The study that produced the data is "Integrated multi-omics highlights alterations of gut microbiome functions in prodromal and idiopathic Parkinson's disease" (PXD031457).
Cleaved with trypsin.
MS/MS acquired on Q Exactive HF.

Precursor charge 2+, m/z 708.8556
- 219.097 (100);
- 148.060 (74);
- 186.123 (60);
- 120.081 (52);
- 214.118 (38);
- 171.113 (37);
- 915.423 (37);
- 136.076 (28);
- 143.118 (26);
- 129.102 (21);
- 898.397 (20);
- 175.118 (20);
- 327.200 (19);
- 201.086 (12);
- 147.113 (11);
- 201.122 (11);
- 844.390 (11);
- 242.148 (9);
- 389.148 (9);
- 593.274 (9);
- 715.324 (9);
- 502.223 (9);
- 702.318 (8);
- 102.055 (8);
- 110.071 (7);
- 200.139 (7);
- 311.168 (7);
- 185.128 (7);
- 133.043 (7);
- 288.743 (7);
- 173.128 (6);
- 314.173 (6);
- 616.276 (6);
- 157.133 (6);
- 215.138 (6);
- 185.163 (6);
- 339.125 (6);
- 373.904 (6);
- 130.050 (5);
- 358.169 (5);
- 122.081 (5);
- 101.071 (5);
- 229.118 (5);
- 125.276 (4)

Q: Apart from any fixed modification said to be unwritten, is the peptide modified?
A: Yes, as follows: carbamidomethylation on C4.

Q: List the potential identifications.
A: NVLC(cam)EVEAIAVAE, probability 99%

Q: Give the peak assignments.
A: 148.060: y(1), 219.097: y(2), 214.118: b(2), 327.200: b(3), 616.276: b(5), 844.390: b(7), 915.423: b(8), 130.050: y(1)-18, 201.086: y(2)-18, 898.397: b(8)-17, 186.123: a(2), 143.118: int. AV-28, 157.133: int. AI-28, 171.113: int. AV, 185.128: int. AI, 201.122: int. EV-28, 229.118: int. EV, 242.148: int. AVA, 314.173: int. EAI, 389.148: int. C(cam)EV, 102.055: imm. E, 133.043: imm. C(cam)